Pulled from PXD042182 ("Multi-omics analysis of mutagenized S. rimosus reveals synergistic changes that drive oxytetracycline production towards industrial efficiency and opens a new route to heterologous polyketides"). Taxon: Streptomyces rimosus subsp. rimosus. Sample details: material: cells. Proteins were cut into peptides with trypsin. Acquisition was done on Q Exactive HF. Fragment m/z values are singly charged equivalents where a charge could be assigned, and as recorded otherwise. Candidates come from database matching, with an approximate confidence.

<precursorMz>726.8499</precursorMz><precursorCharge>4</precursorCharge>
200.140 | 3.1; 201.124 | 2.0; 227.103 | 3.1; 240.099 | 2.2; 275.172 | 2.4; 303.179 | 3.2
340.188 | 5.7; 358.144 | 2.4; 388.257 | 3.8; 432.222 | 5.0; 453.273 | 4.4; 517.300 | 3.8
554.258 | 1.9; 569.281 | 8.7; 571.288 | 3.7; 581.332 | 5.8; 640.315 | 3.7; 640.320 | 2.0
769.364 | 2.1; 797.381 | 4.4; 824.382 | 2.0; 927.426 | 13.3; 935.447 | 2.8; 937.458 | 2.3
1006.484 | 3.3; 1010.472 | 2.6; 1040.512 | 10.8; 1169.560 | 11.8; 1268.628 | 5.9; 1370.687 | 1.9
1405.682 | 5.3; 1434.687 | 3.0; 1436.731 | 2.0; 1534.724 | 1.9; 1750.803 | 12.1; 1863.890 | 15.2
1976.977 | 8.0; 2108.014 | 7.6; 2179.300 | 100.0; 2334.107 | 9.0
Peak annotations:
* 303.179 = y3 +AGR
* 432.222 = y4 +E
* 569.281 = y5 +H
* 640.315 = y6 +A
* 769.364 = y7 +E
* 927.426 = y9 +GT
* 1040.512 = y10 +L
* 1169.560 = y11 +E
* 1268.628 = y12 +V
* 1405.682 = y13 +H
* 1534.724 = y14 +E
* 1750.803 = y16 +SE
* 1863.890 = y17 +I
* 1976.977 = y18 +I
* 2108.014 = y19 +M
* 2334.107 = y21 +PE
* 200.140 = b2 +AK
* 571.288 = b5 +EQN
* 797.381 = b7 +PE
* 554.258 = b5-NH3
* 201.124 = internal-IS
* 227.103 = internal-PE
* 358.144 = internal-PEM
Ranking:
- AKEQNPEMIISEEHVELGTEAHEAGR	secure
Modified residues: none
Molecular formula: C121H194N36O45S
Error: -0.5 ppm
Share of listed intensity explained: 49%
Bond coverage: 17 of 25
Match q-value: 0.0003
Species: Streptomyces rimosus
Order taken from the database: A1-K2, E3-N5, P6-E7, S11-E12, G18-T19, A24-R26